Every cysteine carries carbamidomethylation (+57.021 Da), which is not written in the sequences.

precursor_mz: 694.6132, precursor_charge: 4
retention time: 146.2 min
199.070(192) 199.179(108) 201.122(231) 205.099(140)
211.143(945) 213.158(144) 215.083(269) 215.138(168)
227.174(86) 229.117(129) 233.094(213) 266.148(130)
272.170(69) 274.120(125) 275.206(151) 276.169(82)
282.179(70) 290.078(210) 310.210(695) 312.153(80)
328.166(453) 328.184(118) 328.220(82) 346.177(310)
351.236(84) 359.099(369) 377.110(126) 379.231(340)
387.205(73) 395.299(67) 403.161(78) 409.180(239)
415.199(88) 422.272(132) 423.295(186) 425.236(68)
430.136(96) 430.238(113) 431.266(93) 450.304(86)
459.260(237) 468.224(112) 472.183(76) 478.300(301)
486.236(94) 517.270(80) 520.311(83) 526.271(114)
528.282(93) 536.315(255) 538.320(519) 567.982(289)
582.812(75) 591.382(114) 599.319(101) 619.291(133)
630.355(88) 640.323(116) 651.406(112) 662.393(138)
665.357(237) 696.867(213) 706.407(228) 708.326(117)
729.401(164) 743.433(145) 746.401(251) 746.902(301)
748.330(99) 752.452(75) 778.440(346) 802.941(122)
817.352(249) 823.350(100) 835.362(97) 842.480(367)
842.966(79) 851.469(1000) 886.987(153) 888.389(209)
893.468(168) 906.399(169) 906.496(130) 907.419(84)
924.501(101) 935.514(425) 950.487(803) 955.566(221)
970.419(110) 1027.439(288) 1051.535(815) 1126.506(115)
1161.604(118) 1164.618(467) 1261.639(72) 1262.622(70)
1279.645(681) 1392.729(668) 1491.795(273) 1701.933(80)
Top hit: MTLLCESAPAPLVLDLTGDLENFKK
ID confidence: confident
Other candidates: n/a
Mods: only the fixed ones
Chemical formula: C123H203N29O39S2
Calculated monoisotopic mass: 2774.4234 Da
Error: +0.1 ppm
Explained intensity: 79%
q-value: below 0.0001
Protein's organism: Sparus aurata
Interpreted peaks:
| m/z | ion |
|---|---|
| 851.469 | y(15)++ |
| 211.143 | int(PL) |
| 1051.535 | y(9) |
| 950.487 | y(8) |
| 310.210 | int(PLV) |
| 1279.645 | y(11) |
| 1392.729 | y(12) |
| 538.320 | int(PLVLD) |
| 1164.618 | y(10) |
| 328.166 | b(3)-H2O |
| 935.514 | y(17)++ |
| 359.099 | int(CES-H2O) |
| 778.440 | y(6) |
| 379.231 | int(PAPL) |
| 346.177 | b(3) |
| 478.300 | int(PAPLV) |
| 746.902 | y(13)++ M+1 |
| 567.982 | y(15)+++ |
| 1491.795 | y(13) |
| 215.083 | b(2)-H2O |
| 536.315 | y(4) |
| 746.401 | y(13)++ |
| 817.352 | b(7)-H2O |
| 665.357 | y(5) |
| 459.260 | b(4) |
| 201.122 | int(LD-CO) |
| 696.867 | y(12)++ |
| 233.094 | b(2) |
| 290.078 | int(CE) |
| 888.389 | b(8)-H2O |
| 423.295 | int(PLVL) |
| 906.399 | b(8) |
| 215.138 | int(TL) |
| 893.468 | y(7) |
| 886.987 | y(16)++ |
| 275.206 | y(2) |
| 213.158 | int(LV) |
| 205.099 | a(2) |
| 619.291 | b(5) |
| 422.272 | y(3) |
| 266.148 | int(PAP) |
| 229.117 | int(LD) |
| 377.110 | int(CES) |
| 274.120 | int(LC) |
| 802.941 | y(14)++ |
| 328.184 | int(VLD) |
| 640.323 | y(11)++ |
| 526.271 | y(9)++ |
| 591.382 | int(PAPLVL) |
| 651.406 | int(PLVLDL) |
| 199.179 | int(LL-CO) |
| 748.330 | b(6) |
| 835.362 | b(7) |
| 431.266 | a(4) |
| 227.174 | int(LL) |
| 328.220 | int(TLL) |
| 276.169 | int(FK) |
| 517.270 | y(9)-H2O++ |
| 1701.933 | y(15) |
| 403.161 | int(LCE) |
| 582.812 | y(10)++ |
| 387.205 | int(LLC) |
| 1261.639 | y(11)-H2O |
| 1262.622 | y(11)-NH3 |
| 282.179 | int(APL) |

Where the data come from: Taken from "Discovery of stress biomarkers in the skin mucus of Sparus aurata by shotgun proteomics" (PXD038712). The biological material was derived from Sparus aurata. Sample details: material: skin mucus; treatment: hypoxia. Digest: trypsin. Data were collected on Q Exactive.